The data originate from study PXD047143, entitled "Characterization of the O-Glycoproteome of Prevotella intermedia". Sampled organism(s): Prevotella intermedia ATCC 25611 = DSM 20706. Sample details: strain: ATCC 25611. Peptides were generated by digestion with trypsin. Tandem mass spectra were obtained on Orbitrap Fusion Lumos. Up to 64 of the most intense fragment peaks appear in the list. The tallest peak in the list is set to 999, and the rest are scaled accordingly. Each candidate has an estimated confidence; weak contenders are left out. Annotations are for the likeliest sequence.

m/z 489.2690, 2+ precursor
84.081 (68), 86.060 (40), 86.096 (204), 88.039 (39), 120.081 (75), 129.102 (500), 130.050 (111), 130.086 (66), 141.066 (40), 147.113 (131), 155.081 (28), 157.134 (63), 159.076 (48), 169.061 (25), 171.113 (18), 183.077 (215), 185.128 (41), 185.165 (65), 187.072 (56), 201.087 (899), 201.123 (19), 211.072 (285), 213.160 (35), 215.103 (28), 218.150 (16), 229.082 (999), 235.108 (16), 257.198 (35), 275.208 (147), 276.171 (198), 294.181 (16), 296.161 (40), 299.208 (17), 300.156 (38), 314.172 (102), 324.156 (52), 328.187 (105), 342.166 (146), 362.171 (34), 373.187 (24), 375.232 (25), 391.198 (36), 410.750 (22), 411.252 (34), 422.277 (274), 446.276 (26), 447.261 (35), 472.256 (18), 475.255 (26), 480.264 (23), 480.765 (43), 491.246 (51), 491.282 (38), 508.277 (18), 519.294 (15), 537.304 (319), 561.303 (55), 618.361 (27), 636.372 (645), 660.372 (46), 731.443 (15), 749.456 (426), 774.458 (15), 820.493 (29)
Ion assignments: imm K-NH3 84.081, imm L/I 86.096, imm D 88.039, imm F 120.081, y1-H2O 129.102, a1 130.050, y1-NH3 130.086, y1 147.113, internal AL-CO 157.134, internal AL 185.128, internal LV-CO 185.165, a2 201.087, b2-H2O 211.072, internal LV 213.160, internal VD 215.103, b2 229.082, y2-H2O 257.198, y2 275.208, internal FK 276.171, a3 314.172, b3-H2O 324.156, internal LVD 328.187, b3 342.166, internal VDF 362.171, y6++ 375.232, internal DFK 391.198, y7++ 410.750, y3 422.277, internal LVDF 475.255, prec-H2O++ 480.264, y4-H2O 519.294, y4 537.304, y5-H2O 618.361, y5 636.372, y6-H2O 731.443, y6 749.456, y7 820.493
Top candidate: (ac)-DALVDFKK [leaning]
Measured neutral mass: 976.523 Da